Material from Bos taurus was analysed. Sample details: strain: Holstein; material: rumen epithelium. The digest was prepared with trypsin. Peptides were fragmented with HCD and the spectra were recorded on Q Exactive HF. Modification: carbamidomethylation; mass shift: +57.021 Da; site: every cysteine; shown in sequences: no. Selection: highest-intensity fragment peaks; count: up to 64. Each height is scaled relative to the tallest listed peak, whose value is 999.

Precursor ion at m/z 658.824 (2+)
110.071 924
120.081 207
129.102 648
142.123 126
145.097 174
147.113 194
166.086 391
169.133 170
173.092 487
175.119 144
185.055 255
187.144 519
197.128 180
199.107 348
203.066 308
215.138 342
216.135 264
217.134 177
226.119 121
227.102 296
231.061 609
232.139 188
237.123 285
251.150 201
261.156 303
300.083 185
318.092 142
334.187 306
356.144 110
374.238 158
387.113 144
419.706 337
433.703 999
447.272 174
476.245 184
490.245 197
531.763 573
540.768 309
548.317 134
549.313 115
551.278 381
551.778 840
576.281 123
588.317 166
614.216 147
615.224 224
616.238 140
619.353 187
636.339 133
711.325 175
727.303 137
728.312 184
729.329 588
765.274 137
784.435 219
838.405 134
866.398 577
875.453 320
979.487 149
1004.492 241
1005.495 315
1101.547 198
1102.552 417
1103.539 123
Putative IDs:
  DDSSKPVHLTAF	very high, 99%
Calculated monoisotopic mass: 1315.6408 Da
Protein: Large ribosomal subunit protein uL3 (RPL3, P39872)
Species: Bos taurus
Precursor neutral mass: 1315.633 Da
Peptide ends: one end was not made by the enzyme
Peak annotations: 110.071 is Imm-H | 120.081 is Imm-F | 166.086 is y1+ | 203.066 is a2+ | 231.061 is b2+ | 237.123 is y2+ | 300.083 is b3-H2O+ | 318.092 is b3+ | 334.187 is internal-PVH | 387.113 is b4-H2O+ | 433.703 is b8++ | 447.272 is internal-PVHL | 490.245 is b9++ | 531.763 is b10-H2O++ | 540.768 is b10++ | 548.317 is internal-PVHLT | 576.281 is b11++ | 588.317 is y5+ | 619.353 is internal-PVHLTA | 711.325 is b7-H2O+ | 784.435 is y7+ | 838.405 is a8+ | 866.398 is b8+ | 979.487 is b9+